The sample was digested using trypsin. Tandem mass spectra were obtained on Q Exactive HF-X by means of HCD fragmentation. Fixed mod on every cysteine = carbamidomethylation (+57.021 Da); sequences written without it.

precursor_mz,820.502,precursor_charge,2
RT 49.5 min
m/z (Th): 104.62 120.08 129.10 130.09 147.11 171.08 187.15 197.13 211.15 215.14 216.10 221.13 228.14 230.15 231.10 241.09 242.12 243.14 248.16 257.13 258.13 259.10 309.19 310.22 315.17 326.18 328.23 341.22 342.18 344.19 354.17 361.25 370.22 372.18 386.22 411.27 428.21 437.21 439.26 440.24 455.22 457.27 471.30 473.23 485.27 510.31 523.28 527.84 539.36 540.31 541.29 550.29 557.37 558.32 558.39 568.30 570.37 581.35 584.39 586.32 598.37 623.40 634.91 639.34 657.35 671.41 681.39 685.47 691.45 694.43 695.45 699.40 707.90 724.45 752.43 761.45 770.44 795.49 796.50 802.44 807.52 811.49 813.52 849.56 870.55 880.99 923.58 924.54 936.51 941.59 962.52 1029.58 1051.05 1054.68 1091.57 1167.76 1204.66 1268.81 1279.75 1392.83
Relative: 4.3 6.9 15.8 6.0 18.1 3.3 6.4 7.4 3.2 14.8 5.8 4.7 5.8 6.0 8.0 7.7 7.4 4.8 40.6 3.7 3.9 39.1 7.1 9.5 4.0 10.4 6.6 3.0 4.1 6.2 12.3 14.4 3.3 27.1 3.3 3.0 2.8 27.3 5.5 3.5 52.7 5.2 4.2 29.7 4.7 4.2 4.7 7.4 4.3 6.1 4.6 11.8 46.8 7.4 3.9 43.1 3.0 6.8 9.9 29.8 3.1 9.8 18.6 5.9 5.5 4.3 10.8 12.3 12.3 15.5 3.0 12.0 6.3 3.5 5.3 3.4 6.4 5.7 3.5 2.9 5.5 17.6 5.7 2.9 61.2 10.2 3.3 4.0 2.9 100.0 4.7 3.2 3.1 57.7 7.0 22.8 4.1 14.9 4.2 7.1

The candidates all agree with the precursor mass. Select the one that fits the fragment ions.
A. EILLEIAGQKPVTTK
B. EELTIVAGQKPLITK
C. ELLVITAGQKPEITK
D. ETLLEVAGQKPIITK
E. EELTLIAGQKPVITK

Answer: E

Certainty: almost certain
Matched peaks:
147.11: y1
248.16: y2
361.25: y3
557.37: y5
685.47: y6
813.52: y7
870.55: y8
941.59: y9
471.30: y9(2+)
1054.68: y10
527.84: y10(2+)
1167.76: y11
584.39: y11(2+)
1268.81: y12
634.91: y12(2+)
691.45: y13(2+)
259.10: b2
372.18: b3
473.23: b4
586.32: b5
699.40: b6
770.44: b7
1279.75: b12
1392.83: b13
129.10: y1-H2O
130.09: y1-NH3
230.15: y2-H2O
539.36: y5-H2O
796.50: y7-NH3
923.58: y9-H2O
241.09: b2-H2O
354.17: b3-H2O
455.22: b4-H2O
568.30: b5-H2O
681.39: b6-H2O
752.43: b7-H2O
231.10: a2
344.19: a3
558.32: a5
671.41: a6
811.49: p-H2O(2+)
187.15: internal LT-CO
197.13: internal PV
215.14: internal LT
243.14: internal EL
257.13: internal AGQ
310.22: internal PVI
328.23: internal LTL
370.22: internal IAGQ
411.27: internal PVIT
457.27: internal ELTL